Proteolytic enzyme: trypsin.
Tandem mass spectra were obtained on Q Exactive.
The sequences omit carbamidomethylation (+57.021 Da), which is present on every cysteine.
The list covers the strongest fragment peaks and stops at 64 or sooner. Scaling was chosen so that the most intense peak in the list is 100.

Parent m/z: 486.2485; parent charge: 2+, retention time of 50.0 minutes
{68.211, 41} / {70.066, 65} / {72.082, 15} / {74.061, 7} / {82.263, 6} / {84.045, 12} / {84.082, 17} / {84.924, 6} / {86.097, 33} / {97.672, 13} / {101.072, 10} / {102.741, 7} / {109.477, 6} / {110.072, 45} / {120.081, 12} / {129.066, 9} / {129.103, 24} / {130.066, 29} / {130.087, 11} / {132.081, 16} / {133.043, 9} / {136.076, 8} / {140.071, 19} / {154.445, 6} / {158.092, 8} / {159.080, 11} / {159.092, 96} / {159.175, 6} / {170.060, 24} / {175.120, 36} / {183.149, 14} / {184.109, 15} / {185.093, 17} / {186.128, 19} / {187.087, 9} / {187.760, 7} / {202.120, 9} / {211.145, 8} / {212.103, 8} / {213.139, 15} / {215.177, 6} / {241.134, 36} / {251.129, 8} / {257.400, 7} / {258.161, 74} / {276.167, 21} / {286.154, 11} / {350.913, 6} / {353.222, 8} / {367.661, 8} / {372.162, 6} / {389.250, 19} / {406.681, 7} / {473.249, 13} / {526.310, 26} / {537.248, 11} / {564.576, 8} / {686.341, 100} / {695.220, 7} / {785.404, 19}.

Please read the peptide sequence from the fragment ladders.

Neutral mass 970.482 Da (precursor m/z 486.2485, 2+).

y fragments, read from the C-terminus, starting with one water and one proton (19.018):
y1 175.120: +156.102 = R
y2 276.167: +101.047 = T
y3 389.250: +113.083 = L/I
y4 526.310: +137.060 = H
y5 686.341: +160.031 = C(+57.02)
y6 785.404: +99.063 = V
Interval from the last y ion to the full peptide (MH+): 186.09 = W

Calculated mass 970.481 Da; matched peptide WVCHLTR. Note that the steps do not separate L from I.

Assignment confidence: confident, 99%
What each peak is:
175.120 → y1
276.167 → y2
389.250 → y3
526.310 → y4
686.341 → y5
785.404 → y6
286.154 → b2
158.092 → y1-NH3
258.161 → a2
72.082 → V immonium
74.061 → T immonium
86.097 → L/I immonium
110.072 → H immonium
133.043 → C(cam) immonium
159.092 → W immonium